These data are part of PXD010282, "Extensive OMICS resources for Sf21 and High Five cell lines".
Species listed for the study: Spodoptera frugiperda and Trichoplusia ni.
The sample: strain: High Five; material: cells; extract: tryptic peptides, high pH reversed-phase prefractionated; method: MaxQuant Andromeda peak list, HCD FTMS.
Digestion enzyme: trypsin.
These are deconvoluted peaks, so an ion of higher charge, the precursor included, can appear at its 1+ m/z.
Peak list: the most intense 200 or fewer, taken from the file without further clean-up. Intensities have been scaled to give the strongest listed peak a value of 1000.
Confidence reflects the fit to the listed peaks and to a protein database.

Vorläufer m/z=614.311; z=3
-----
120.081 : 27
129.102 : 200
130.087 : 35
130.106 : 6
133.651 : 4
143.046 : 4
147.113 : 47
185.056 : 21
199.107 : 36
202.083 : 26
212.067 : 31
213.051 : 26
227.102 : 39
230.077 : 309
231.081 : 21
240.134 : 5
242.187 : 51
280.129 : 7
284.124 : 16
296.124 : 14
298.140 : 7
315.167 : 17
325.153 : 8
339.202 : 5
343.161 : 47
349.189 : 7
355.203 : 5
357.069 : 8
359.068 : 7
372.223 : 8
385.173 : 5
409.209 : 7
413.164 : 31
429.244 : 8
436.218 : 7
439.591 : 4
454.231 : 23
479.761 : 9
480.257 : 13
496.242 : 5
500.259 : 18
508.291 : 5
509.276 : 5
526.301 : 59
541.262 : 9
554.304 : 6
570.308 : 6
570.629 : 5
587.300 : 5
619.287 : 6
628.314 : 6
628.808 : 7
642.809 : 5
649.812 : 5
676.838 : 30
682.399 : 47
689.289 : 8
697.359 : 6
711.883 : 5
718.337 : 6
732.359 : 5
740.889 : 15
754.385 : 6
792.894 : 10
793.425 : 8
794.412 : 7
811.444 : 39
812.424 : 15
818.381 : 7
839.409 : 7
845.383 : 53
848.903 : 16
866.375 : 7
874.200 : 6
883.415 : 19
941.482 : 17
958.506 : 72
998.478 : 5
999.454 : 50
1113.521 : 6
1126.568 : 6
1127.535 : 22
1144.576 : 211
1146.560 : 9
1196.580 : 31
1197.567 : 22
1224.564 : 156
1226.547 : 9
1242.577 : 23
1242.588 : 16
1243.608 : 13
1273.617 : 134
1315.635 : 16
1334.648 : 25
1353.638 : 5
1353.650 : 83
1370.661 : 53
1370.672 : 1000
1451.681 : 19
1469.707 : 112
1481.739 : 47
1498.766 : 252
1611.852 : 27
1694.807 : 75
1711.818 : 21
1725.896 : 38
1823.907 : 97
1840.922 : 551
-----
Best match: DNLKPEGEFERPGPQK, probability 0.99
Modified residues: none | Elemental formula: C80H125N23O27 | Calculated monoisotopic mass: 1839.9115 Da | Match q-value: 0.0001 | Taxon: Trichoplusia ni
Peak annotations: 147.11: y1, 372.22: y3, 429.24: y4, 526.30: y5, 682.40: y6, 811.44: y7, 958.51: y8, 479.76: y8 2+, 1144.58: y10, 1273.62: y11, 1370.67: y12, 1498.77: y13, 500.26: y13 3+, 1611.85: y14, 1725.90: y15, 230.08: b2, 343.16: b3, 697.36: b6, 883.42: b8, 1315.64: b11, 1469.71: b13, 1694.81: b15, 129.10: y1-H2O, 130.09: y1-NH3, 509.28: y5-NH3, 793.43: y7-H2O, 794.41: y7-NH3, 941.48: y8-NH3, 1126.57: y10-H2O, 628.31: y11-H2O 2+, 1353.65: y12-NH3, 676.84: y12-H2O 2+, 1481.74: y13-NH3, 740.89: y13-H2O 2+, 212.07: b2-H2O, 213.05: b2-NH3, 325.15: b3-H2O, 454.23: b4-NH3, 649.81: b11-NH3 2+, 1451.68: b13-H2O, 202.08: a2, 315.17: a3, 1840.92: p, 199.11: internal PE-CO, 227.10: internal PE, 242.19: internal LK, 284.12: internal PEG, 413.16: internal PEGE, 120.08: imm F, 130.11: y1-H2O 13C, 231.08: b2 13C